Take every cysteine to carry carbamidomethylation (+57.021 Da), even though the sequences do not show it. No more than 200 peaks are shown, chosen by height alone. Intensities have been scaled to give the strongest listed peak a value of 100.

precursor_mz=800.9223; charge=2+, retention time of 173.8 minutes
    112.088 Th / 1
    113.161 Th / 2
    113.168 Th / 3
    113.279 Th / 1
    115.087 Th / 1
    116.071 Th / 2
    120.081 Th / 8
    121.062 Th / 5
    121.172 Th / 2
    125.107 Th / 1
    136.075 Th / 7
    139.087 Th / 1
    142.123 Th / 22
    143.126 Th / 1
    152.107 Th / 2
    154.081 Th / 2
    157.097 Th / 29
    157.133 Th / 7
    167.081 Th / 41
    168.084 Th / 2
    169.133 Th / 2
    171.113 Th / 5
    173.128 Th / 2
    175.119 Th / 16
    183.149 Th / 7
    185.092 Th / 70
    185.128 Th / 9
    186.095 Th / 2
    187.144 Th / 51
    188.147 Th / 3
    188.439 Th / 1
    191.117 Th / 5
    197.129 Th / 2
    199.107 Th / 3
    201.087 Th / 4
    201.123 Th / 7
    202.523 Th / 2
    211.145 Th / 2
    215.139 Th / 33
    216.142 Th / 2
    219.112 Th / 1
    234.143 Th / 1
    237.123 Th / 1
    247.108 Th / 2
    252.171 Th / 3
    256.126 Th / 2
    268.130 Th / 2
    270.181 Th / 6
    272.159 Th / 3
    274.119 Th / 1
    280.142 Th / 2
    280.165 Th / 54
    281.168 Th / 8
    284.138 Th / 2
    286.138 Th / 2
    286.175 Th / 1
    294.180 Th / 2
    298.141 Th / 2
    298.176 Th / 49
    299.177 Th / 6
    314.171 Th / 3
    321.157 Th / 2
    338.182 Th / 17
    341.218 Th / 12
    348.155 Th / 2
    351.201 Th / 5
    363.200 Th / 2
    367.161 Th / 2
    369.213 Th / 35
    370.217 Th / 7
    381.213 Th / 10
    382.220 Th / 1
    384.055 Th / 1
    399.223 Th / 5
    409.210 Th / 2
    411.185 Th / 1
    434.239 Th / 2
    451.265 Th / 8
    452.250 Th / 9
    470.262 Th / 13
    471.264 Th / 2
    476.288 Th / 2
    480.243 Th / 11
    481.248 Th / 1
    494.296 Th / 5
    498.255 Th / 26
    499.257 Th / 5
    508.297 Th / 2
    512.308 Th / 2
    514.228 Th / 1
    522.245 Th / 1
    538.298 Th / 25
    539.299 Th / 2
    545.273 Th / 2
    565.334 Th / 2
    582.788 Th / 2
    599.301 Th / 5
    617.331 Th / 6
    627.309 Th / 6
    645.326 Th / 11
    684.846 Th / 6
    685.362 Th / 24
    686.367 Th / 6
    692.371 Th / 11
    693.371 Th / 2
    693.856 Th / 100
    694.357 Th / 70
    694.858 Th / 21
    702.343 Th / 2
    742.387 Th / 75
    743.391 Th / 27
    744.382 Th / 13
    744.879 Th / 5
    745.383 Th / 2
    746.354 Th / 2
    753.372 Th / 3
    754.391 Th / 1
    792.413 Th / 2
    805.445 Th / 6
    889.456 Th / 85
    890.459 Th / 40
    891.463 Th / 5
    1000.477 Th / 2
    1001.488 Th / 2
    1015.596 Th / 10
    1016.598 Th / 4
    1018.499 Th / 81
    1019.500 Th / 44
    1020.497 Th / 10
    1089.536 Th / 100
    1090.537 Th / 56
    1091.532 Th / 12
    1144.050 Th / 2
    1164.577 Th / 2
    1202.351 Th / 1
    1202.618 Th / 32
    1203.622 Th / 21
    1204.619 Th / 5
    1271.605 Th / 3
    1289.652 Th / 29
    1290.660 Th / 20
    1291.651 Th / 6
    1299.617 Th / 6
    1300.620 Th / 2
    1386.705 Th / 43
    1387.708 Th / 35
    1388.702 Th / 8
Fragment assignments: 175.119 = y1 | 338.182 = y2 | 451.265 = y3 | 538.298 = y4 | 685.362 = y5 | 742.387 = y6 | 889.456 = y7 | 1018.499 = y8 | 1089.536 = y9 | 545.273 = y9^2+ | 1202.618 = y10 | 1289.652 = y11 | 645.326 = y11^2+ | 1386.705 = y12 | 693.856 = y12^2+ | 744.382 = y13^2+ | 215.139 = b2 | 399.223 = b4 | 512.308 = b5 | 321.157 = y2-NH3 | 434.239 = y3-NH3 | 684.846 = y12-H2O^2+ | 197.129 = b2-H2O | 294.180 = b3-H2O | 381.213 = b4-H2O | 494.296 = b5-H2O | 565.334 = b6-H2O | 187.144 = a2 | 792.413 = p-NH3^2+ | 157.097 = PS-CO internal | 157.133 = LA-CO internal | 167.081 = PS-H2O internal | 171.113 = TP-CO internal | 173.128 = SL-CO internal | 185.092 = PS internal | 185.128 = LA internal | 199.107 = TP internal | 201.087 = AE internal | 201.123 = SL internal | 268.130 = TPS-H2O internal | 272.159 = SLA internal | 280.165 = PSL-H2O internal | 286.138 = TPS internal | 298.176 = PSL internal | 314.171 = LAE internal | 348.155 = AEF internal | 369.213 = PSLA internal | 498.255 = PSLAE internal | 112.088 = R-NH3 immonium | 120.081 = F immonium | 136.075 = Y immonium | 168.084 = PS-H2O internal 13C | 186.095 = PS internal 13C | 188.147 = a2 13C | 216.142 = b2 13C | 281.168 = PSL-H2O internal 13C | 299.177 = PSL internal 13C | 370.217 = PSLA internal 13C | 382.220 = b4-H2O 13C | 499.257 = PSLAE internal 13C | 539.299 = y4 13C | 686.367 = y5 13C | 694.357 = y12^2+ 13C | 694.858 = y12^2+ 13C2 | 743.391 = y6 13C | 744.879 = y13^2+ 13C | 745.383 = y13^2+ 13C2 | 890.459 = y7 13C | 891.463 = y7 13C2 | 1019.500 = y8 13C | 1020.497 = y8 13C2 | 1090.537 = y9 13C | 1091.532 = y9 13C2 | 1203.622 = y10 13C | 1204.619 = y10 13C2 | 1290.660 = y11 13C | 1387.708 = y12 13C | 1388.702 = y12 13C2
Peptide call: ITPSLAEFGFSLYR, 99%
Intensity explained: 87%
Backbone bonds with an ion: 13 of 13
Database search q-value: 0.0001
Precursor neutral mass: 1599.830 Da

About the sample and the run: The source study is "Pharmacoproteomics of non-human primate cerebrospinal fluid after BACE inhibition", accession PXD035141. The sample derives from Macaca mulatta. Recorded for this sample: material: cerebrospinal fluid. Enzymatic digestion was performed using trypsin. Instrument: Q Exactive (fragmentation by HCD).